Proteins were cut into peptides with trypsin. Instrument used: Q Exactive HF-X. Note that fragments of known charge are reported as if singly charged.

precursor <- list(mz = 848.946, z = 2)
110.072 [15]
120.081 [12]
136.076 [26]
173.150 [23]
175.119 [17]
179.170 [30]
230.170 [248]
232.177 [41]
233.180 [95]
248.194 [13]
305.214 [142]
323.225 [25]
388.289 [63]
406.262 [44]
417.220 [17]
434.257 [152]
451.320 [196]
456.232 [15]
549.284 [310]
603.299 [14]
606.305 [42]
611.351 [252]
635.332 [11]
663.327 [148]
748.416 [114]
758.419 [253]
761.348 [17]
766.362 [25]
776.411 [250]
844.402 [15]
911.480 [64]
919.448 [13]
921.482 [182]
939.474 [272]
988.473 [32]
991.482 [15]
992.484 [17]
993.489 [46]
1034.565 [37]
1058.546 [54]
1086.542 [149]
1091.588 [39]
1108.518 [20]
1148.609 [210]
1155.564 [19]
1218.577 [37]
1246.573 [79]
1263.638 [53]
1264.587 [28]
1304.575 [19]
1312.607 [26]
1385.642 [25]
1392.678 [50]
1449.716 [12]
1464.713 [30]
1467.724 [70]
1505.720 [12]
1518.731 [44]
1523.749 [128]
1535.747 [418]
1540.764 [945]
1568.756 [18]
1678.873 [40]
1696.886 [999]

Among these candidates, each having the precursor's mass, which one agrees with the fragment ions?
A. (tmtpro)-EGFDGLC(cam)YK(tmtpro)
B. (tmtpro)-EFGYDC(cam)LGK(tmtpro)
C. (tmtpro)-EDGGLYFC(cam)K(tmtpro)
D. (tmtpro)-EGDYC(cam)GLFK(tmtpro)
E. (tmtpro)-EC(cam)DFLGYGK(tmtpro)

The answer is (tmtpro)-EDGGLYFC(cam)K(tmtpro), option C.

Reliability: confident, 99%
Peaks accounted for: prec (1696.89); b2 (549.28); b6 (939.47); y3 (758.42); y2 (611.35); b5 (776.41); y7 (1148.61); y1 (451.32); y4 (921.48); b1 (434.26); b7 (1086.54); b4 (663.33); whole tag (305.21); a5 (748.42); b8 (1246.57); a6 (911.48); a7 (1058.55); y8 (1263.64); a1 (406.26); b3 (606.31); y6 (1091.59); a8 (1218.58); y5 (1034.57); imm. Y (136.08); imm. F (120.08); a4 (635.33)